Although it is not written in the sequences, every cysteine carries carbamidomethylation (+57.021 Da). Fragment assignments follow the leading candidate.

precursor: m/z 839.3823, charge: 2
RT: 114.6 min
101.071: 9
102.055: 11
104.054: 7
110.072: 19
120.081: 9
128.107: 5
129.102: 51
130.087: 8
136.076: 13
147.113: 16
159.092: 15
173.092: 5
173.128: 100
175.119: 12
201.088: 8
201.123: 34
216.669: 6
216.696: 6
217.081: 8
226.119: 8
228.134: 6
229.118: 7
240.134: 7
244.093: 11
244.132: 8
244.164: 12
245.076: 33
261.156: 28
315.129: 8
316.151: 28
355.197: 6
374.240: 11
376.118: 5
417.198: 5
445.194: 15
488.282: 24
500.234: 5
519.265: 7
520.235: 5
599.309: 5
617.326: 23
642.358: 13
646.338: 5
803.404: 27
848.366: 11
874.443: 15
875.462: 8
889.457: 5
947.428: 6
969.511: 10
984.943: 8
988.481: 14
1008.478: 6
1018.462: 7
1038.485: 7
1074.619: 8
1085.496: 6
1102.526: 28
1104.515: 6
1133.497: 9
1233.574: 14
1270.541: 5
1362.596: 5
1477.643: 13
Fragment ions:
147.113 y1 +K
261.156 y2 +N
374.240 y3 +L
488.282 y4 +N
617.326 y5 +E
803.404 y6 +W
874.443 y7 +A
988.481 y8 +N
1102.526 y9 +N
1233.574 y10 +M
1362.596 y11 +E
1477.643 y12 +D
201.123 b2 +SI
316.151 b3 +D
445.194 b4 +E
129.102 y1-H2O
130.087 y1-NH3
244.132 y2-NH3
599.309 y5-H2O
1085.496 y9-NH3
173.128 a2
417.198 a4
217.081 int. DE-CO
228.134 int. NL
229.118 int. ID
244.093 int. EN
245.076 int. DE
376.118 int. DEM
102.055 imm. E
104.054 imm. M
159.092 imm. W
Proposed sequence: SIDEMNNAWENLNK (very strong)
Mods: none | Calculated mass: 1676.7464 Da | Error: +2.2 ppm | Intensity explained: 69% | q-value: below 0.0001 | Protein: Microtubule-actin cross-linking factor 1, isoforms 6/7 (MACF1, O94854) | Taxon: Homo sapiens | Order not shown by the fragments: S1-I2

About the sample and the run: Species: Homo sapiens. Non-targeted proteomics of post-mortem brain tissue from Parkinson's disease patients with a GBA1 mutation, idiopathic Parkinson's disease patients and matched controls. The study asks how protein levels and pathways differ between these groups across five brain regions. The sample: material: brain tissue; clinical group: idiopathic Parkinson's disease. The digest was prepared with trypsin. Measured on Q Exactive HF (HCD).